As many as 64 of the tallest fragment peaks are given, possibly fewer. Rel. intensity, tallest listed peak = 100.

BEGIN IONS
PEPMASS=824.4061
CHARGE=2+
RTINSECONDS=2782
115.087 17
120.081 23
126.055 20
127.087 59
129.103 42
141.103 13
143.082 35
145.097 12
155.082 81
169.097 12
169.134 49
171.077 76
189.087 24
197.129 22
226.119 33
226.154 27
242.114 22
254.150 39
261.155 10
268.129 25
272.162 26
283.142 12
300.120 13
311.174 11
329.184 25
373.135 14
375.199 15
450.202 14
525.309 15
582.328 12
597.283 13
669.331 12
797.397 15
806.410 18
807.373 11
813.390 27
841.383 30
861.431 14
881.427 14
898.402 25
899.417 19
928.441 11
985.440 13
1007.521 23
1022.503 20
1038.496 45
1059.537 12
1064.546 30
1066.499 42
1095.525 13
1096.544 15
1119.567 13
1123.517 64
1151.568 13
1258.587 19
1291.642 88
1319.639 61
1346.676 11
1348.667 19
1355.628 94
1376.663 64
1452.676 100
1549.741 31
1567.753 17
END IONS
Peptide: GDRGETGPAGPAGPVGPVG
Probability: 90%
Modifications: none
Calculated monoisotopic mass: 1646.8012 Da
Bond coverage: 6 of 18
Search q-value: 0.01
Species: Homo sapiens
Precursor neutral mass: 1646.798 Da
Order not shown by the fragments: G1-A9, P11-A12, P14-V15, P17-G19
Assignments:
1291.64 a15
1123.52 b13
1376.66 b16
1319.64 b15
1038.50 a12
1066.50 b12
254.15 y3-H2O
226.12 int. GPA
841.38 b9
813.39 a9
272.16 y3
329.18 y4
898.40 b10
899.42 b10 isotope
1348.67 a16
1096.54 a13 isotope
525.31 y6
1095.53 a13
582.33 y7
283.14 int. GPAG
311.17 y4-H2O

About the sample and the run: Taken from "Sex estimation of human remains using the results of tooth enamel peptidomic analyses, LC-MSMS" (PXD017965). Organism(s): Homo sapiens. Sample conditions: material: tooth enamel (archaeological remains). No protease was added before measurement. The data come from Q Exactive.